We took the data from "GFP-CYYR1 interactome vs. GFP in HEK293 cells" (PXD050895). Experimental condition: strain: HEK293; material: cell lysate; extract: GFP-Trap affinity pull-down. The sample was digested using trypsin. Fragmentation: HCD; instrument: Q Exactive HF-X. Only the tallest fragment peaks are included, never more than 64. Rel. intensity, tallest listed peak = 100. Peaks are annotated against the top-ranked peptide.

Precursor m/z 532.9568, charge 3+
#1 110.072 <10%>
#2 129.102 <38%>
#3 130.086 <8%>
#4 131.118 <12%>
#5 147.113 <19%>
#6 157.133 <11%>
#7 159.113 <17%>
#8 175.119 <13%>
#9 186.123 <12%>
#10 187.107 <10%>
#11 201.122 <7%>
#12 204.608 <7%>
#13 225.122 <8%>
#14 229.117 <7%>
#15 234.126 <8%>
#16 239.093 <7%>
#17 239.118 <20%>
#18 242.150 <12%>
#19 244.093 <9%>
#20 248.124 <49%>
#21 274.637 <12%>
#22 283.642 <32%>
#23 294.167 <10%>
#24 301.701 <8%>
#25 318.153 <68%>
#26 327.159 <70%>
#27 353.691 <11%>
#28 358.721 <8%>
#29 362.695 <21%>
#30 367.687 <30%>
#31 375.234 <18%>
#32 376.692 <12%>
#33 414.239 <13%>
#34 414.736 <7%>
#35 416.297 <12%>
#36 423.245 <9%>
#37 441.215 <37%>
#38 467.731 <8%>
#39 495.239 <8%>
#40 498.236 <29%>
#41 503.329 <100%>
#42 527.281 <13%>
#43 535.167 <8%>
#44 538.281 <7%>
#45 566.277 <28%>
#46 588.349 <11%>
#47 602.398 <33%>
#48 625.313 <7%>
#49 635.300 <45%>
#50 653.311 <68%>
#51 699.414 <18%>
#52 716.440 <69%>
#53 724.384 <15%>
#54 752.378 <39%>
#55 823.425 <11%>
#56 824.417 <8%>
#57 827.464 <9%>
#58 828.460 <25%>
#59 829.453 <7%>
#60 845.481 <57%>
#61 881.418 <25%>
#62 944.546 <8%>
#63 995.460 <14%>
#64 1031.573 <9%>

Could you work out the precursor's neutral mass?
A neutral mass of 1595.849 Da follows from (m/z − 1.00728) × 3.

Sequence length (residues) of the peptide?
Peptide length = 14 residues.

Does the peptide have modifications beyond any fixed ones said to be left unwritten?
Negative.

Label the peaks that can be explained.
- imm. H, 110.072
- y(1)-H2O, 129.102
- y(1)-NH3, 130.086
- y(1), 147.113
- SV-CO internal, 159.113
- SV internal, 187.107
- SL internal, 201.122
- b(3)^2, 204.608
- VE internal, 229.117
- b(4)-H2O^2, 239.118
- EN internal, 244.093
- b(4)^2, 248.124
- b(5)-H2O^2, 274.637
- b(5)^2, 283.642
- b(2), 294.167
- y(5)^2, 301.701
- b(6)-H2O^2, 318.153
- b(6)^2, 327.159
- y(6)^2, 358.721
- b(7)-H2O^2, 367.687
- b(7)^2, 376.692
- y(7)-H2O^2, 414.239
- y(7)-NH3^2, 414.736
- y(3), 416.297
- y(7)^2, 423.245
- b(8)^2, 441.215
- b(4), 495.239
- b(9)^2, 498.236
- y(4), 503.329
- precursor-NH3^3, 527.281
- a(5), 538.281
- b(5), 566.277
- y(5), 602.398
- a(6), 625.313
- b(6)-H2O, 635.300
- b(6), 653.311
- y(6)-NH3, 699.414
- y(6), 716.440
- a(7), 724.384
- b(7), 752.378
- y(7)-H2O, 827.464
- y(7)-NH3, 828.460
- y(7), 845.481
- b(8), 881.418
- y(8), 944.546
- b(9), 995.460
- y(9), 1031.573

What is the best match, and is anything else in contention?
RHNSASVENVSLRK
Posterior probability: 99%